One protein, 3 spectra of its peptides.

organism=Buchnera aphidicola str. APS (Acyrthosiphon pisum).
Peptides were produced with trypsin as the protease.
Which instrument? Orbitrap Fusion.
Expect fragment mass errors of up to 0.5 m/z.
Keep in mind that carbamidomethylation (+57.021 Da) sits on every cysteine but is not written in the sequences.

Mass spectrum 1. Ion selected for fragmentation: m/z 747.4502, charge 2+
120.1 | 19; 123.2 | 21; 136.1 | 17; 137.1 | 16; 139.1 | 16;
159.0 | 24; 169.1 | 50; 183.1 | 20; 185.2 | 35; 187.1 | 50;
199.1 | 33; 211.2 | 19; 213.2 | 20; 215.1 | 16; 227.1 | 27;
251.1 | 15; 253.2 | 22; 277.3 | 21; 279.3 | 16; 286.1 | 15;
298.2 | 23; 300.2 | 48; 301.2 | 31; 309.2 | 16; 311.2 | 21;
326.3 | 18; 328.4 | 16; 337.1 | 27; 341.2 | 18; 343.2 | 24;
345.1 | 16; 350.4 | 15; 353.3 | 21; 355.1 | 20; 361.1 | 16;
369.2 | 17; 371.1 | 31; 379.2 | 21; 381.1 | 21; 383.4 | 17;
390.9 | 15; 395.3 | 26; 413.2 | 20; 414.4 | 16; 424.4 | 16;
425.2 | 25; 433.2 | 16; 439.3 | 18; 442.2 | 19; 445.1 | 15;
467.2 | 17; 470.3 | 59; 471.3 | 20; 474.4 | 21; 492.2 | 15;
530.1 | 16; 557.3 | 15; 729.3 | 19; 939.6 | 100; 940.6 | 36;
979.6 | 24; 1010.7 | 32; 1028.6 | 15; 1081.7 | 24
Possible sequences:
  SVIIAAPADVSPLLK [99%]
Annotated peaks: b2-H2O 169.1; b2 187.1; b3 300.2; b4-H2O 395.3; b4 413.2; y4 470.3; y4 iso1 471.3; y5 557.3; y9 939.6; y9 iso1 940.6; y10 1010.7; y11 1081.7

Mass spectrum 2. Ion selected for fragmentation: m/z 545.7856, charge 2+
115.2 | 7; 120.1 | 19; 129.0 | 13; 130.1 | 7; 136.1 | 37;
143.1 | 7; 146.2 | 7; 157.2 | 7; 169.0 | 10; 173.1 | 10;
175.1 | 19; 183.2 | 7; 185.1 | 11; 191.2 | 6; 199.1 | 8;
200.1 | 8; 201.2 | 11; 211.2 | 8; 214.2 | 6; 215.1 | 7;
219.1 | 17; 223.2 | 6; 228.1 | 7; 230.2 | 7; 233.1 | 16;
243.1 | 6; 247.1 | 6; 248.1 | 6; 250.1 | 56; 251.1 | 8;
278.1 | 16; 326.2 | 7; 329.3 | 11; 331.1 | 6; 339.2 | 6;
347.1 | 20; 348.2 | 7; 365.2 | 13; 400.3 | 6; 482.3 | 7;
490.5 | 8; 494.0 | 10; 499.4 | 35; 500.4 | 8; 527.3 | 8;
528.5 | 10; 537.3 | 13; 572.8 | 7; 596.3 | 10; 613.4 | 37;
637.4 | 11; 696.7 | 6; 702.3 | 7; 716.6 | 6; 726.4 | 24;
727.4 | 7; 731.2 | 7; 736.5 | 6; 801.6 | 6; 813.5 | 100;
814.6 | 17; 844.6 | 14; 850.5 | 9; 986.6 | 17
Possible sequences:
  NYSINPLNR [99%]
Annotated peaks: imm Y 136.1; y1-H2O 157.2; y1 175.1; a2 250.1; b2 278.1; b3-H2O 347.1; b3 365.2; y4-NH3 482.3; y4 499.4; y4 iso1 500.4; y5-NH3 596.3; y5 613.4; y6 726.4; y6 iso1 727.4; y7 813.5; y7 iso1 814.6

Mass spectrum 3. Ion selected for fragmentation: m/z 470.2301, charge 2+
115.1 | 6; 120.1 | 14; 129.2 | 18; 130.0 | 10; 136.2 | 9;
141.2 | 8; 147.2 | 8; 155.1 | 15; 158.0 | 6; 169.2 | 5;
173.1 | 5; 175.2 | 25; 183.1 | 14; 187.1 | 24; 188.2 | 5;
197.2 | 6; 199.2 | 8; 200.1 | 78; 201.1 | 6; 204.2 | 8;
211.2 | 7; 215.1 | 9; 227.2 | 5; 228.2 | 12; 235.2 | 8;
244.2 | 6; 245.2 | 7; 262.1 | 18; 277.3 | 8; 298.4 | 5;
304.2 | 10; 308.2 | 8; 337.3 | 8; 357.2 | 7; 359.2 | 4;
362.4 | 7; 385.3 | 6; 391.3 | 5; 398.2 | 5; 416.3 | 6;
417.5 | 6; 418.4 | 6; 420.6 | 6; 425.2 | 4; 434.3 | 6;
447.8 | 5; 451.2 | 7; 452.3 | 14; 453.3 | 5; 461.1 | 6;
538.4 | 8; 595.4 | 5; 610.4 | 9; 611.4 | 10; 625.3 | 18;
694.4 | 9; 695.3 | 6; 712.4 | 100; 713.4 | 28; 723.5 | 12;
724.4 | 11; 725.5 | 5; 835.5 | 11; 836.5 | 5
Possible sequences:
  NISSFESR [99%]
Annotated peaks: imm F 120.1; y1 175.2; a2 200.1; b2-NH3 211.2; b2 228.2; y2-H2O 244.2; y2-NH3 245.2; y2 262.1; y5-H2O^2 304.2; y3 391.3; y4 538.4; y5 625.3; y6-H2O 694.4; y6 712.4; y6 iso1 713.4

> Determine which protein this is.
Flagellum-specific ATP synthase (fliI, P57178).

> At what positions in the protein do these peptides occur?
NISSFESR (25-32), NYSINPLNR (157-165), SVIIAAPADVSPLLK (245-259).

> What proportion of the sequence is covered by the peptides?
Coverage = 32/467 residues = 7%.